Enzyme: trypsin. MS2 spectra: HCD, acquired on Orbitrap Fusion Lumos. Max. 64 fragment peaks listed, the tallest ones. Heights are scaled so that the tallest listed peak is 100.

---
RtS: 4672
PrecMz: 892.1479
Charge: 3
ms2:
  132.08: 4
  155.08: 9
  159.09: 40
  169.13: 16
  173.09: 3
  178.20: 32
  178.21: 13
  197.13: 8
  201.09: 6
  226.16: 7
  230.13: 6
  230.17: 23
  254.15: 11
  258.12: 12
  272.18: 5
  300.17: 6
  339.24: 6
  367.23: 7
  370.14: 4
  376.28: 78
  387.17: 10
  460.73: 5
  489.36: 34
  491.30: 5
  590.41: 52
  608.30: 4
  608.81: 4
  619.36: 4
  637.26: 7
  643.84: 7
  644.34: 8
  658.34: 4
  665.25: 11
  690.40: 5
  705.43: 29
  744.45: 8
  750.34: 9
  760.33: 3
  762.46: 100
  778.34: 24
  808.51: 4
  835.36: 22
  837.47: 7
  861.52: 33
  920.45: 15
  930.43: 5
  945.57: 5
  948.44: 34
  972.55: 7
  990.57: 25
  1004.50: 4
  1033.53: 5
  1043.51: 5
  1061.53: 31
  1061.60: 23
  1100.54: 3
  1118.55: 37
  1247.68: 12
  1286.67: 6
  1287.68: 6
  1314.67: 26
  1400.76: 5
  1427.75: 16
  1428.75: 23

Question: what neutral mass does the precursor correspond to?
Computed: 2673.422 Da. Method: (m/z − 1.00728) × 3.

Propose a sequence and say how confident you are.
#1 GPDEEHLGILGPVIWAEVGDTIK(tmt) | almost certain, 99%

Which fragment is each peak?
155.08 b2+, 159.09 W immonium, 169.13 int PV-CO, 173.09 int AE-CO, 197.13 int PV, 201.09 int AE, 230.13 int WA-CO, 230.17 tag ion, 254.15 int GPV, 258.12 int WA, 272.18 int IW-CO, 300.17 int IW, 367.23 int LGPV, 376.28 y1+, 387.17 int WAE, 489.36 y2+, 590.41 y3+, 608.30 b12++, 608.81 b12++ 13C, 637.26 a6+, 665.25 b6+, 705.43 y4+, 744.45 y5-H2O+, 750.34 a7+, 760.33 b7-H2O+, 762.46 y5+, 778.34 b7+, 835.36 b8+, 861.52 y6+, 920.45 a9+, 930.43 b9-H2O+, 948.44 b9+, 972.55 y7-H2O+, 990.57 y7+, 1033.53 a10+, 1043.51 b10-H2O+, 1061.53 b10+, 1061.60 y8+, 1100.54 b11-H2O+, 1118.55 b11+, 1247.68 y9+, 1286.67 a13+, 1287.68 a13+ 13C, 1314.67 b13+, 1427.75 b14+, 1428.75 b14+ 13C

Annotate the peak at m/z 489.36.
It is y2+ at m/z 489.36: the last 2 residues (IK), charge 1+.